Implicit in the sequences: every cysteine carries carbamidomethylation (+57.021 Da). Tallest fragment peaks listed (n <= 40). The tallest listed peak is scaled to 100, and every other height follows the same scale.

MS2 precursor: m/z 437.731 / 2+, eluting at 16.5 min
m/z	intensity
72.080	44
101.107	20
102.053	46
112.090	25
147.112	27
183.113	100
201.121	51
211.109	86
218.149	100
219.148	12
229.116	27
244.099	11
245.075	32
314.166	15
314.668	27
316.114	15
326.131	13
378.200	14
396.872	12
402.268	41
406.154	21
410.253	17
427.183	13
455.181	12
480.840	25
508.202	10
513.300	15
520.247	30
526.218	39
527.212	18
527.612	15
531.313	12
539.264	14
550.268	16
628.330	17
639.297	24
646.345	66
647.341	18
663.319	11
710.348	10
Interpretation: EVDEAIAK
Est. probability: 99%
Calculated mass: 873.4444 Da
Matched intensity: 64%
Bonds covered: 5 of 7
Residues the ladder does not order: E1-V2, A5-I6
Ions assigned: {"218.15": "y2", "211.11": "b2-H2O", "646.35": "y6", "201.12": "a2", "102.05": "a1", "72.08": "immonium V", "402.27": "y4", "526.22": "b5-H2O", "245.08": "internal-DE", "314.67": "y6-H2O++", "229.12": "b2", "147.11": "y1", "639.30": "b6-H2O", "101.11": "immonium K", "628.33": "y6-H2O", "513.30": "y5-H2O", "316.11": "internal-DEA", "326.13": "b3-H2O", "455.18": "b4-H2O", "531.31": "y5"}

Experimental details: The sample originates from Morus alba. The sample: material: suspension culture cells; extract: total protein, phenol extraction, tryptic digest; treatment: control (unelicited); time: 24 h. Proteins were subjected to digestion with trypsin. Data were collected with CID fragmentation on 6550 iFunnel Q-TOF LC/MS.